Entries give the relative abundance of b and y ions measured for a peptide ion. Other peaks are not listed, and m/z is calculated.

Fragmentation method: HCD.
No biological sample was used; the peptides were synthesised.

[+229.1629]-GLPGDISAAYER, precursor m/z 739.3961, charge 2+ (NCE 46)
[175.119, 5601] [y1], [287.192, 10000] [b1], [304.162, 700] [y2], [400.276, 5000] [b2],
[467.225, 500] [y3], [497.328, 100] [b3], [538.262, 600] [y4], [554.350, 800] [b4],
[609.299, 600] [y5], [669.377, 7402] [b5], [696.331, 700] [y6], [782.461, 600] [b6],
[809.415, 2800] [y7], [869.493, 900] [b7], [924.442, 200] [y8], [940.530, 400] [b8],
[981.464, 300] [y9], [1011.567, 200] [b9], [1078.516, 800] [y10]

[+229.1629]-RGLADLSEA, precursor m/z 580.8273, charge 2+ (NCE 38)
[219.098, 100] [y2], [306.130, 200] [y3], [314.211, 200] [b4^2], [371.724, 10000] [b5^2],
[386.271, 100] [b1], [428.266, 900] [b6^2], [471.782, 1400] [b7^2], [536.303, 1200] [b8^2],
[742.441, 600] [b5], [855.525, 200] [b6], [942.557, 200] [b7]

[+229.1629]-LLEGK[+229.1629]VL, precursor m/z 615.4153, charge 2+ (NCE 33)
[231.170, 1000] [y2], [343.254, 10000] [b1], [456.338, 4099] [b2], [500.334, 5298] [b5^2],
[549.868, 8198] [b6^2], [585.381, 5098] [b3], [588.428, 1200] [y3], [642.402, 1200] [b4],
[645.450, 5698] [y4], [774.492, 3899] [y5], [887.576, 6099] [y6]

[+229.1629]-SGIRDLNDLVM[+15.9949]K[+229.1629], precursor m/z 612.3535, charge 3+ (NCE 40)
[317.202, 400] [b1], [322.208, 500] [b4^2], [374.224, 600] [b2], [376.276, 2100] [y1],
[379.722, 2000] [b5^2], [436.264, 100] [b6^2], [487.308, 1200] [b3], [493.285, 900] [b7^2],
[523.311, 500] [y2], [550.799, 10000] [b8^2], [607.341, 2100] [b9^2], [622.380, 300] [y3],
[656.875, 800] [b10^2], [735.464, 200] [y4], [758.436, 300] [b5], [985.563, 200] [b7],
[1100.590, 1200] [b8], [1213.674, 400] [b9], [1312.742, 300] [b10], [1461.830, 200] [y10]

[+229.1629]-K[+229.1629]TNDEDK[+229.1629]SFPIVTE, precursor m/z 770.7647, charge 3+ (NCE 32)
[148.060, 3077] [y1], [249.108, 9230] [y2], [294.218, 769] [b1^2], [348.177, 1154] [y3],
[401.763, 769] [b3^2], [459.276, 6155] [b4^2], [523.798, 769] [b5^2], [558.313, 1539] [y5],
[575.339, 1923] [y8^2], [581.311, 5385] [b6^2], [587.428, 769] [b1], [759.940, 1539] [b7^2],
[802.519, 769] [b3], [803.456, 4615] [b8^2], [876.990, 10000] [b9^2], [917.546, 1154] [b4],
[925.517, 2308] [b10^2], [982.059, 8075] [b11^2], [1031.593, 3462] [b12^2], [1046.588, 385] [b5],
[1161.615, 1154] [b6]

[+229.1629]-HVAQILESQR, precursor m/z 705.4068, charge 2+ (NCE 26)
[175.119, 4600] [y1], [367.229, 10000] [b1], [389.742, 1300] [b5^2], [390.210, 7002] [y3],
[466.298, 7300] [b2], [510.806, 1200] [b7^2], [519.252, 1400] [y4], [537.335, 2600] [b3],
[618.351, 700] [b9^2], [632.336, 2400] [y5], [665.393, 2600] [b4], [745.420, 1300] [y6],
[778.477, 2800] [b5], [873.479, 2700] [y7], [891.561, 2500] [b6], [944.516, 9800] [y8],
[1020.604, 6899] [b7], [1043.584, 9800] [y9], [1107.636, 900] [b8], [1235.695, 2300] [b9]

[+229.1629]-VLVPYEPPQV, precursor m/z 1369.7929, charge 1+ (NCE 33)
[246.145, 200] [y2], [329.239, 2400] [b1], [343.198, 1500] [y3], [440.250, 7300] [y4],
[442.323, 6899] [b2], [541.391, 10000] [b3], [569.293, 100] [y5], [638.444, 300] [b4],
[801.507, 1100] [b5], [829.409, 900] [y7], [930.550, 2800] [b6], [1027.603, 100] [b7]

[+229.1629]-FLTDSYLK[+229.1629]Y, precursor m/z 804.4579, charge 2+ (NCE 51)
[377.239, 10000] [b1], [490.323, 2700] [b2], [539.339, 1200] [y2], [591.370, 1100] [b3],
[652.423, 500] [y3], [706.397, 5498] [b4], [793.429, 1100] [b5], [956.493, 100] [b6]

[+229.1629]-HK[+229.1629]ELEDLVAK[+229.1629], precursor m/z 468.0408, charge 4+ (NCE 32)
[224.160, 100] [y2^2], [285.181, 200] [b3^3], [322.876, 200] [b4^3], [362.747, 200] [b2^2],
[365.890, 200] [b5^3], [376.276, 1500] [y1], [404.233, 1600] [b6^3], [427.268, 700] [b3^2],
[447.313, 5200] [y2], [483.810, 400] [b4^2], [546.381, 1000] [y3], [548.332, 500] [b5^2],
[605.845, 10000] [b6^2], [662.387, 3201] [b7^2], [711.922, 200] [b8^2]

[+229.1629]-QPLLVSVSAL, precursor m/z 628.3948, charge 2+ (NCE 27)
[203.139, 1666] [y2], [290.171, 1666] [y3], [568.366, 1666] [b3], [681.450, 6665] [b4],
[780.518, 10000] [b5], [867.550, 5000] [b6], [966.619, 3333] [b7]

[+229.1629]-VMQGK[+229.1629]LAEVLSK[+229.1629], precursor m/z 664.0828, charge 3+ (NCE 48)
[329.239, 10000] [b1], [376.276, 4900] [y1], [460.279, 4199] [b2], [463.308, 6401] [y2],
[501.812, 2600] [b5^2], [558.354, 1700] [b6^2], [576.392, 3799] [y3], [588.338, 2700] [b3],
[593.873, 2500] [b7^2], [645.359, 1500] [b4], [658.394, 3601] [b8^2], [675.460, 1700] [y4],
[701.955, 300] [y9^2], [707.928, 500] [b9^2], [765.985, 200] [y10^2], [804.503, 1400] [y5],
[831.505, 400] [y11^2], [875.540, 1300] [y6], [988.624, 800] [y7], [1002.617, 700] [b5],
[1115.701, 300] [b6], [1186.738, 300] [b7]

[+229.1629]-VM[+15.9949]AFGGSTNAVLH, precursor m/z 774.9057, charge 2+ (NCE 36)
[156.077, 10000] [y1], [269.161, 3201] [y2], [329.239, 700] [b1], [368.229, 300] [y3],
[476.274, 400] [b2], [547.311, 700] [b3], [694.380, 900] [b4], [751.401, 500] [b5],
[808.422, 1100] [b6], [895.455, 600] [b7], [996.502, 500] [b8], [1110.545, 700] [b9],
[1181.582, 1100] [b10], [1280.651, 600] [b11], [1393.735, 200] [b12]

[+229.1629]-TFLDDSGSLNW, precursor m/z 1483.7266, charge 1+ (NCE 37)
[319.140, 200] [y2], [331.218, 5400] [b1], [478.286, 6201] [b2], [591.370, 2900] [b3],
[706.397, 8301] [b4], [821.424, 10000] [b5], [908.456, 2100] [b6], [965.478, 2600] [b7],
[1052.510, 3301] [b8], [1165.594, 600] [b9], [1279.637, 800] [b10]